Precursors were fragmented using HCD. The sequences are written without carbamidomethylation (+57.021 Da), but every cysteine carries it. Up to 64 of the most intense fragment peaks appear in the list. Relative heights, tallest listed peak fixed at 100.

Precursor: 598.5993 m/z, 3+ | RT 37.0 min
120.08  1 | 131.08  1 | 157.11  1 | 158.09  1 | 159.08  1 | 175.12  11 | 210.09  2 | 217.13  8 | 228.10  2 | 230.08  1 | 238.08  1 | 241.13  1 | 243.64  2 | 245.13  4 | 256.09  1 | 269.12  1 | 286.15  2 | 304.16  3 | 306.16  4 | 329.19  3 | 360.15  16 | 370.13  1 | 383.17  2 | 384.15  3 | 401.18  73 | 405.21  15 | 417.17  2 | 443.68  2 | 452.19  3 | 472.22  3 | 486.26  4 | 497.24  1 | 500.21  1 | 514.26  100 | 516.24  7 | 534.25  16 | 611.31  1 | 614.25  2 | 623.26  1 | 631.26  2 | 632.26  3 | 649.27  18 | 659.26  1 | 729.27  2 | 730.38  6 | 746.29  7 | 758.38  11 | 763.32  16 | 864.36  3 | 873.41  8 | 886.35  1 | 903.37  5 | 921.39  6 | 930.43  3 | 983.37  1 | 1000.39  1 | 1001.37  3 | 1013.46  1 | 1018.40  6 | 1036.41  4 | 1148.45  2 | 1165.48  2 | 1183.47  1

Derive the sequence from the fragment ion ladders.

At charge 3+, a precursor m/z of 598.5993 gives a neutral mass of 1792.776 Da.

y ions read from the C-terminal end; the starting point is water plus a proton (19.018):
y1 175.12: +156.10 = R
y2 304.16: +129.04 = E
y3 405.21: +101.05 = T
y4 534.25: +129.04 = E
y5 649.27: +115.02 = D
y6 763.32: +114.05 = N
y7 864.36: +101.04 = T
y8 921.39: +57.03 = G
y9 1036.41: +115.02 = D
y10 1183.47: +147.06 = F
What remains between the final y ion and the whole peptide (MH+)? 610.31 = a gap, not read here

In the b series, reading runs from the N-terminus and begins at a proton (1.007):
b2 286.15: +285.14 = a gap that could be E + R, or V + W
b3 401.18: +115.03 = D
b4 514.26: +113.08 = L/I
b5 611.31: +97.05 = P
b6 758.38: +147.07 = F
b7 873.41: +115.03 = D
b8 930.43: +57.02 = G

The steps fix {285.14}DLPFDGTNDETER, where a mass stands for residues that they leave open. L = Leu or Ile.

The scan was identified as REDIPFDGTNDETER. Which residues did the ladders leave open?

The gap of 285.14 is RE, calculated 285.144.
Calculated mass 1792.786 Da; observed 1792.776 Da.

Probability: 0.99
Matched peaks: 120.08: imm(F), 131.08: internal-GT-CO, 157.11: y1-H2O, 158.09: y1-NH3, 159.08: internal-GT, 175.12: y1, 217.13: internal-PF-CO, 230.08: internal-ND, 245.13: internal-PF, 269.12: b2-NH3, 286.15: b2, 304.16: y2, 306.16: b5++, 360.15: internal-PFD, 383.17: b3-H2O, 384.15: b3-NH3, 401.18: b3, 405.21: y3, 417.17: internal-PFDG, 452.19: y8-H2O++, 486.26: a4, 497.24: b4-NH3, 514.26: b4, 516.24: b9++, 534.25: y4, 611.31: b5, 631.26: y5-H2O, 632.26: y11-NH3++, 649.27: y5, 730.38: a6, 746.29: y6-NH3, 758.38: b6, 763.32: y6, 864.36: y7, 873.41: b7, 903.37: y8-H2O, 921.39: y8, 930.43: b8, 1013.46: b9-H2O, 1018.40: y9-H2O, 1036.41: y9, 1165.48: y10-H2O, 1183.47: y10